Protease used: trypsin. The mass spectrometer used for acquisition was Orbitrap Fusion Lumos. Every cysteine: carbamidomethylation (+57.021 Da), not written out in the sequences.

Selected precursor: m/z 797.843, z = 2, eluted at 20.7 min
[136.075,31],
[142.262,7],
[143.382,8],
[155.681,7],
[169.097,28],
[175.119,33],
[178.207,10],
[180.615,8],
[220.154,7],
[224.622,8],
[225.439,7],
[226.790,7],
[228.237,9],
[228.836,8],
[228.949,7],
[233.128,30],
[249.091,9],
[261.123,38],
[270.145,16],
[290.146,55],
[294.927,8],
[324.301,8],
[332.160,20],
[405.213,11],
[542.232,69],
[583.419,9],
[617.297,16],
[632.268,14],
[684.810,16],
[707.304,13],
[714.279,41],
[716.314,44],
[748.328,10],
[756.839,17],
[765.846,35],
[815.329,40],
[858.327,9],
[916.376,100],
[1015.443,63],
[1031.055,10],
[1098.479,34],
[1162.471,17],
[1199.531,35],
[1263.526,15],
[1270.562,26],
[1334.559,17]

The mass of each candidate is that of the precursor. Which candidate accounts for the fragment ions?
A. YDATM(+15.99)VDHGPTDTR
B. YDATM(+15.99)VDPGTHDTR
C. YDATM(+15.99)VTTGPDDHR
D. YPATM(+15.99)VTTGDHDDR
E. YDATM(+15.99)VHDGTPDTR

D. The counts of b and y ions that match are 2 for A, 2 for B, 3 for C, 14 for D and 2 for E.

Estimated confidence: 99%
Fragment ions: Y immonium 136.08, int. PA 169.10, y1 175.12, a2 233.13, int. TM(+15.99) 249.09, b2 261.12, int. PAT 270.15, y2 290.15, b3 332.16, y4 542.23, int. PATM(+15.99)VT 617.30, y11++ 632.27, y13-H2O++ 707.30, y6 714.28, y13++ 716.31, precursor-CH4SO++ 765.85, y7 815.33, y8 916.38, y9 1015.44, y10-CH4SO 1098.48, y10 1162.47, y11-CH4SO 1199.53, y11 1263.53, y12-CH4SO 1270.56, y12 1334.56